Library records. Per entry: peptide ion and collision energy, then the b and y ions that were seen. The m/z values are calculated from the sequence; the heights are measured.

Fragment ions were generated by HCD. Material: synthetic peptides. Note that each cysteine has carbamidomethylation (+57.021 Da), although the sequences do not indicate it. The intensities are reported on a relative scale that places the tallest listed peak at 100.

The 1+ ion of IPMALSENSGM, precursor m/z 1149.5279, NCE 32
211.144   12 <b(2)>;
342.185   12 <b(3)>;
408.155   5 <y(4)>;
413.222   100 <b(4)>;
526.306   26 <b(5)>;
613.338   9 <b(6)>;
624.229   5 <y(6)>;
742.380   9 <b(7)>;
856.423   13 <b(8)>;
943.455   5 <b(9)>;
1036.444   15 <y(10)>

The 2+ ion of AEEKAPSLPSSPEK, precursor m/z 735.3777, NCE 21
147.113   3 <y(1)>;
201.087   2 <b(2)>;
276.155   3 <y(2)>;
330.130   5 <b(3)>;
373.208   14 <y(3)>;
458.225   20 <b(4)>;
529.262   62 <b(5)>;
570.817   14 <y(11)++>;
635.338   73 <y(12)++>;
644.325   27 <y(6)>;
713.346   9 <b(7)>;
826.430   22 <b(8)>;
941.494   100 <y(9)>;
1012.531   42 <y(10)>;
1097.547   5 <b(11)>;
1140.626   4 <y(11)>

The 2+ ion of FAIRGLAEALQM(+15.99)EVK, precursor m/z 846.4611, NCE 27
147.113   55 <y(1)>;
246.181   79 <y(2)>;
375.224   12 <y(3)>;
465.264   10 <b(9)++>;
488.298   26 <b(4)>;
522.259   32 <y(4)>;
585.835   51 <b(11)++>;
650.318   39 <y(5)>;
658.404   14 <b(6)>;
659.353   76 <b(12)++>;
723.874   55 <b(13)++>;
729.441   32 <b(7)>;
763.402   9 <y(6)>;
773.408   60 <b(14)++>;
834.439   42 <y(7)>;
858.483   74 <b(8)>;
929.520   39 <b(9)>;
963.482   11 <y(8)>;
1042.604   100 <b(10)>;
1170.663   75 <b(11)>;
1204.624   11 <y(11)>;
1317.698   13 <b(12)>;
1446.741   39 <b(13)>;
1545.809   26 <b(14)>

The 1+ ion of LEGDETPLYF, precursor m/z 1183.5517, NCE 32
166.086   4 <y(1)>;
243.134   17 <b(2)>;
300.155   5 <b(3)>;
329.150   100 <y(2)>;
415.182   15 <b(4)>;
442.234   8 <y(3)>;
539.286   74 <y(4)>;
544.225   7 <b(5)>;
640.334   10 <y(5)>;
645.273   9 <b(6)>;
742.325   10 <b(7)>;
855.409   5 <b(8)>;
1018.473   5 <b(9)>